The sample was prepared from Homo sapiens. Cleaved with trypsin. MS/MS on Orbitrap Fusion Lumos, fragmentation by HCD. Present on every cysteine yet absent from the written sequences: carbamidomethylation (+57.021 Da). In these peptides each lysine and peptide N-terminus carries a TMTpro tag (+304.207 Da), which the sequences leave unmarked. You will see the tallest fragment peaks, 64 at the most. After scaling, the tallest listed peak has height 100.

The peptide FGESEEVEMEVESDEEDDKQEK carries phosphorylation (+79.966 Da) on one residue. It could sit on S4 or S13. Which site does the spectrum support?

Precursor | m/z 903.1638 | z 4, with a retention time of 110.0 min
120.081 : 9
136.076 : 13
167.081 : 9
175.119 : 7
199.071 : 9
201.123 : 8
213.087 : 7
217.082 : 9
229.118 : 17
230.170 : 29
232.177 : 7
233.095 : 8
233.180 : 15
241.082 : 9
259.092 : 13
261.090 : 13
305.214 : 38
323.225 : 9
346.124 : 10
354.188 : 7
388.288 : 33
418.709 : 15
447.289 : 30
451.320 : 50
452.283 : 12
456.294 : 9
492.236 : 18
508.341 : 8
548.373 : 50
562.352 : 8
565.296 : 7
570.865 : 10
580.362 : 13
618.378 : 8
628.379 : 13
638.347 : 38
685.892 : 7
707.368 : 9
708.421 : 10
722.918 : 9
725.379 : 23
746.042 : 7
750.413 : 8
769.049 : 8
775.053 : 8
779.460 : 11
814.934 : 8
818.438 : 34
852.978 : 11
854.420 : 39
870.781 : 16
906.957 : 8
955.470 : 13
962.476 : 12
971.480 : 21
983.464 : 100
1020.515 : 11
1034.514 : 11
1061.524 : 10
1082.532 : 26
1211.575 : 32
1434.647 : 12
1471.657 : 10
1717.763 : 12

The position is S13, as in FGESEEVEMEVES[Phospho]DEEDDKQEK. Fits S13, not S4: b5 at 854.420, b6 at 983.464 and b8 at 1211.575.

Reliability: near certain, 99%
Annotation:
120.081,imm. F
199.071,internal ES-H2O
201.123,internal EV-CO
217.082,internal ES
229.118,internal EV
233.095,internal EM-CO
241.082,internal EE-H2O
259.092,internal EE
261.090,internal EM
305.214,intact tag
346.124,internal ESE
451.320,y1
452.283,b1
562.352,y2-H2O
570.865,y4 2+
580.362,y2
628.379,y5 2+
638.347,b3
685.892,y6 2+
707.368,b4-H2O
708.421,y3
725.379,b4
750.413,y7 2+
814.934,y8 2+
854.420,b5
906.957,y10-H3PO4 2+
955.470,a6
971.480,y11-H3PO4 2+
983.464,b6
1082.532,b7
1211.575,b8
1471.657,b10